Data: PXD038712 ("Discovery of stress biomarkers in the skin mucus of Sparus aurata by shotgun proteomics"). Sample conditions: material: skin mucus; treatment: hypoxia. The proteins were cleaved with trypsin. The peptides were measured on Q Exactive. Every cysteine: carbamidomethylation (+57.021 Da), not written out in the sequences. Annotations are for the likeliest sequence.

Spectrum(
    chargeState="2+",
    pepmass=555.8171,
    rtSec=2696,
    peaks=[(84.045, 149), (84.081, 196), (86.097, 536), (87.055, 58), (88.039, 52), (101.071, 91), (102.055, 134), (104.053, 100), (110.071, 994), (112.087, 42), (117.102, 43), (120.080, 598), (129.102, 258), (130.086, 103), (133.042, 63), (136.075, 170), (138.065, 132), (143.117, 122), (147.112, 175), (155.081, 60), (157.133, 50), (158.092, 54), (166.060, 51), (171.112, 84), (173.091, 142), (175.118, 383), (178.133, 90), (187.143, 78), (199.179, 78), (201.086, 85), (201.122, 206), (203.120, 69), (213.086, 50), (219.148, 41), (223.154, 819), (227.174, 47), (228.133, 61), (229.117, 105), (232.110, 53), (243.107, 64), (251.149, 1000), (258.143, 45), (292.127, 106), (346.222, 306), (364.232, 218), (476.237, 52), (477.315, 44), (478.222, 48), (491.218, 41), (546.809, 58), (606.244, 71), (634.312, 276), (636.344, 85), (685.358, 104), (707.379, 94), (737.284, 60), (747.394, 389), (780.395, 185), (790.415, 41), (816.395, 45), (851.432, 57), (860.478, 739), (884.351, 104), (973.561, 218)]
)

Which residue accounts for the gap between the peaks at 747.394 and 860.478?
The gap is 113.084, which matches leucine or isoleucine (L/I), residue mass 113.084.

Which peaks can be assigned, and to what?
251.149 (b2) | 110.071 (Imm-H) | 223.154 (a2) | 860.478 (y8) | 86.097 (Imm-L/I) | 747.394 (y7) | 175.118 (y1) | 346.222 (b3-H2O) | 634.312 (y6) | 973.561 (y9) | 364.232 (b3) | 201.122 (int VT) | 143.117 (int IG-CO) | 171.112 (int IG) | 199.179 (int LI-CO) | 546.809 (parent-H2O^2) | 158.092 (y1-NH3) | 88.039 (Imm-D) | 478.222 (y4) | 227.174 (int LI) | 258.143 (int GVT) | 477.315 (b4) | 112.087 (Imm-R-NH3)

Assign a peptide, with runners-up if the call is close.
{"HLIIGVTSDR": "very high, 99%"}